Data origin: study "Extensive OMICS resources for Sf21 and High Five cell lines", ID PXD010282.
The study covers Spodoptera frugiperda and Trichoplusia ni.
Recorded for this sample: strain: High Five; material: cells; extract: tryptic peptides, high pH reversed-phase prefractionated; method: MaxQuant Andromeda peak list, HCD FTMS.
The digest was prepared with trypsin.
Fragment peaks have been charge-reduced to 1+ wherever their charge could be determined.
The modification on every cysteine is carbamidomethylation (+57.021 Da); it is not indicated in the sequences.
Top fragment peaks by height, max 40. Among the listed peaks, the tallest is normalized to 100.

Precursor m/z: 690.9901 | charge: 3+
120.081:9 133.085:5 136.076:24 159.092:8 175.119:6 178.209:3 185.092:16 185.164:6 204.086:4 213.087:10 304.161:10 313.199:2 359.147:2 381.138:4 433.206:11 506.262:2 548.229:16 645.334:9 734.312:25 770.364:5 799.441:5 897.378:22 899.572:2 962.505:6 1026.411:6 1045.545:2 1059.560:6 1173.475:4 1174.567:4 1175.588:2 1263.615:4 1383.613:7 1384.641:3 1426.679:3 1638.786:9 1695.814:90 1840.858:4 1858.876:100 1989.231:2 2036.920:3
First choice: DPYGVRPLFEYWDEER (99%)
Chemical formula: C96H131N23O29; Calculated mass: 2069.9483 Da; Precursor error: +0.1 ppm; Backbone bonds with an ion: 12 of 15; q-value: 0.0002
Fragment ions: 120.081 F immonium; 136.076 Y immonium; 159.092 W immonium; 175.119 y1; 185.092 a2; 213.087 b2; 304.161 y2; 313.199 int. GVR; 359.147 y5-NH3²⁺; 433.206 y3; 548.229 y4; 734.312 y5; 770.364 y11²⁺; 897.378 y6; 1026.411 y7; 1045.545 b9; 1173.475 y8; 1174.567 b10; 1383.613 y10; 1638.786 b13; 1695.814 y13; 1840.858 y14-H2O; 1858.876 y14